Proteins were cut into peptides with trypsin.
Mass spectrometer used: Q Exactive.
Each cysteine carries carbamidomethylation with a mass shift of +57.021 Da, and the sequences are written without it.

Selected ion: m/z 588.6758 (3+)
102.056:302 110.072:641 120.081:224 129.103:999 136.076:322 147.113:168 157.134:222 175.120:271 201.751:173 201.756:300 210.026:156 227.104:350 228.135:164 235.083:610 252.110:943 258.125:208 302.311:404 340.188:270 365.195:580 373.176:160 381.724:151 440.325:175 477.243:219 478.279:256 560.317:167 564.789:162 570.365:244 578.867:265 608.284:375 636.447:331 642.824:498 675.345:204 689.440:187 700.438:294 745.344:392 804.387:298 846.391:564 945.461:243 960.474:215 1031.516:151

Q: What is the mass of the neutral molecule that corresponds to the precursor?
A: Mass (neutral) 1763.006 Da, computed as (m/z − 1.00728) × 3.

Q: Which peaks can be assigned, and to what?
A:
  175.120 y1
  560.317 y5
  675.345 y6
  804.387 y7
  960.474 y9
  1031.516 y10
  564.789 y11^2
  440.325 b4
  636.447 b6
  102.056 immonium E

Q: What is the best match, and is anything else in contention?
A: KVVIPVPAGVEDGQTVR (prob. 0.99)

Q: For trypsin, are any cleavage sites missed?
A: Yes: after K1 (1 in all).

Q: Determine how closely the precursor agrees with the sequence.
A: The calculated m/z equals 588.6720; accordingly, the error equals +6.5 ppm.

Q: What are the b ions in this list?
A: b4 and b6.

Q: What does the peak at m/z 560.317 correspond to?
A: The ion at m/z 560.317 is y5, corresponding to the last 5 residues (GQTVR), charge 1+.